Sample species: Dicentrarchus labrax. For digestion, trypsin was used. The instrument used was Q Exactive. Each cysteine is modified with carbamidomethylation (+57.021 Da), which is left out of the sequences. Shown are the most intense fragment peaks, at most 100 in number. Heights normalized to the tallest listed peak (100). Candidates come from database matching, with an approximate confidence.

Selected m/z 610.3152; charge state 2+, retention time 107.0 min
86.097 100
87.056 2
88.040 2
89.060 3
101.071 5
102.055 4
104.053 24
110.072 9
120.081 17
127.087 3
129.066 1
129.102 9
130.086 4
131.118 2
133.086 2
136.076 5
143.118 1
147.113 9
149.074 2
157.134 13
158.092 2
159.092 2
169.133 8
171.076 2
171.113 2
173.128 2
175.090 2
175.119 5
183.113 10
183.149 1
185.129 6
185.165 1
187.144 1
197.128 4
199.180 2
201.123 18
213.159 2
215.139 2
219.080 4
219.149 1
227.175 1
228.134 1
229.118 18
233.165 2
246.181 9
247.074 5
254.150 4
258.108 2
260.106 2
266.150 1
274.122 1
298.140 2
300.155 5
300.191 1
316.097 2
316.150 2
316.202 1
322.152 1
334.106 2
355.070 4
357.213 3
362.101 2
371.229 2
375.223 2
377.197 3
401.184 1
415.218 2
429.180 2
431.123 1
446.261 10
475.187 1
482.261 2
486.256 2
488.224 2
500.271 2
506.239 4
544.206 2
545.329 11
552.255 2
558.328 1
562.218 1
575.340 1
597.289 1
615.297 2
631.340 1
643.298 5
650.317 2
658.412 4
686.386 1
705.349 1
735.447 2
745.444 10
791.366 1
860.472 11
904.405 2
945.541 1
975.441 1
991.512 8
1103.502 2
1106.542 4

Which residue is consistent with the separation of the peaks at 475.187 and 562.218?
Here the gap is 87.031, a match for serine (S) with its residue mass of 87.032.

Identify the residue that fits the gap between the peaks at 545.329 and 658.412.
Peak-to-peak difference 113.083; matches leucine or isoleucine (L/I), residue mass 113.084.

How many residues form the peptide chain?
The peptide has 11 residues.

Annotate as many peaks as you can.
147.113 -> y1 +K, 246.181 -> y2 +V, 375.223 -> y3 +E, 446.261 -> y4 +A, 545.329 -> y5 +V, 658.412 -> y6 +I, 745.444 -> y7 +S, 860.472 -> y8 +D, 991.512 -> y9 +M, 1106.542 -> y10 +D, 229.118 -> b2 +LD, 475.187 -> b4 +MD, 562.218 -> b5 +S, 129.102 -> y1-H2O, 130.086 -> y1-NH3, 357.213 -> y3-H2O, 544.206 -> b5-H2O, 201.123 -> a2, 143.118 -> internal VA-CO, 171.113 -> internal VA, 185.165 -> internal IV-CO, 213.159 -> internal IV, 219.080 -> internal DM-CO, 247.074 -> internal DM, 298.140 -> internal DSI-H2O, 300.155 -> internal VAE, 300.191 -> internal SIV, 316.097 -> internal MDS-H2O, 316.150 -> internal DSI, 334.106 -> internal MDS, 362.101 -> internal DMD, 371.229 -> internal SIVA, 415.218 -> internal DSIV, 86.097 -> L/I immonium, 88.040 -> D immonium, 102.055 -> E immonium, 104.053 -> M immonium

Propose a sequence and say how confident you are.
LDMDSIVAEVK (very high)

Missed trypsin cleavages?
Missed cleavages: none.

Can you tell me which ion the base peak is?
m/z 86.097 is assigned as L/I immonium, that is, the immonium ion of leucine or isoleucine.